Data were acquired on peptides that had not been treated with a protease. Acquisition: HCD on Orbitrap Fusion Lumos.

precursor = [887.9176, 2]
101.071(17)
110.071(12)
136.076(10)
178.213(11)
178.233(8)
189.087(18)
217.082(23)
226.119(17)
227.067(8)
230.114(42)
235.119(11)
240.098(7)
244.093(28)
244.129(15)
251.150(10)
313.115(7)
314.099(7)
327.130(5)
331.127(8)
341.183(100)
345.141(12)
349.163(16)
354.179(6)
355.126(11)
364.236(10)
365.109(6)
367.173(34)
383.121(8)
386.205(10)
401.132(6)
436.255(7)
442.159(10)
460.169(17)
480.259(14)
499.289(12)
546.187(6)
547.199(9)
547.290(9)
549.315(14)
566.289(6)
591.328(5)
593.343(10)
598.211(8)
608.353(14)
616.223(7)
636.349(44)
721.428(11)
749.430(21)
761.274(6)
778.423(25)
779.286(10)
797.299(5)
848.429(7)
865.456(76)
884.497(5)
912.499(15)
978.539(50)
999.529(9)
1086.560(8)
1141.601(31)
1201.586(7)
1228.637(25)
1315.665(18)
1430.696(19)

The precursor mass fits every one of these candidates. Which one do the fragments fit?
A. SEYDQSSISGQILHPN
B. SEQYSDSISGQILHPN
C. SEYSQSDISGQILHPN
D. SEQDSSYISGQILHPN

Candidate D, SEQDSSYISGQILHPN.

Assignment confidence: 0.99
Fragment annotation: y2 230.114, y3 367.173, y4 480.259, y5 593.343, y7 778.423, y8 865.456, y9 978.539, y10 1141.601, y11 1228.637, y12 1315.665, y13 1430.696, b2 217.082, b3 345.141, b4 460.169, b5 547.199, b7 797.299, y3-H2O 349.163, y8-NH3 848.429, b3-H2O 327.130, b4-H2O 442.159, b6-H2O 616.223, b7-H2O 779.286, a2 189.087, internal HP 235.119, internal QD 244.093, internal LH 251.150, internal QDS-H2O 313.115, internal QDS 331.127, internal ILH 364.236, internal ISGQ 386.205, Q immonium 101.071, H immonium 110.071, Y immonium 136.076